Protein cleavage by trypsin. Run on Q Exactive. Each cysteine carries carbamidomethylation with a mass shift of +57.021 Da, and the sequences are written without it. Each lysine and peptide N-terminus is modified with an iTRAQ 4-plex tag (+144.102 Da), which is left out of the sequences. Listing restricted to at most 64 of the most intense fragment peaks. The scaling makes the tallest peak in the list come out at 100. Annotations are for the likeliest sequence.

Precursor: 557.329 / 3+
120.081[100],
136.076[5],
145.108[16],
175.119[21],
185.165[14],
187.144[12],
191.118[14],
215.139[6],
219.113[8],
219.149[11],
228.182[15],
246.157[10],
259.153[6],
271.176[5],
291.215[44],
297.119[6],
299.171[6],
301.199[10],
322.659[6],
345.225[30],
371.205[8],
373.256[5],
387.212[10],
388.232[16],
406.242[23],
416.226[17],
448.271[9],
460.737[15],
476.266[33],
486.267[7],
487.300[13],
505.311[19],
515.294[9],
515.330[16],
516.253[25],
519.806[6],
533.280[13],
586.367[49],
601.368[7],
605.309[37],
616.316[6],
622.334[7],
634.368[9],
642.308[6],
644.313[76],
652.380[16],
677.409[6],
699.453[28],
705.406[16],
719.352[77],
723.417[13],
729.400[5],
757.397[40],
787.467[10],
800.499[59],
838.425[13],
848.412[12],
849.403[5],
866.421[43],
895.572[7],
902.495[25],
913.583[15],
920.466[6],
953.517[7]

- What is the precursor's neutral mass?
  1668.965 Da, obtained as 3 × (m/z − 1.00728).

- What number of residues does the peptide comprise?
  Number of residues: 13.

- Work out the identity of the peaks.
  175.119,y(1)
515.330,y(4)
586.367,y(5)
699.453,y(6)
800.499,y(7)
913.583,y(8)
259.153,b(1)
387.212,b(2)
516.253,b(3)
644.313,b(4)
757.397,b(5)
271.176,y(2)-NH3
895.572,y(8)-H2O
953.517,b(7)-H2O
616.316,a(4)
729.400,a(5)
299.171,internal LAN
145.108,cleaved tag

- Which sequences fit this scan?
  NQEQLLTLANILR
Probability correct: 99%
Also possible: none close

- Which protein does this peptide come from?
  Heme-binding protein 2 (Hebp2, Q9WU63), residues 151 to 163.

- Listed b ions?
  b1, b2, b3, b4 and b5.

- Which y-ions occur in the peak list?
  y1, y4, y5, y6, y7 and y8.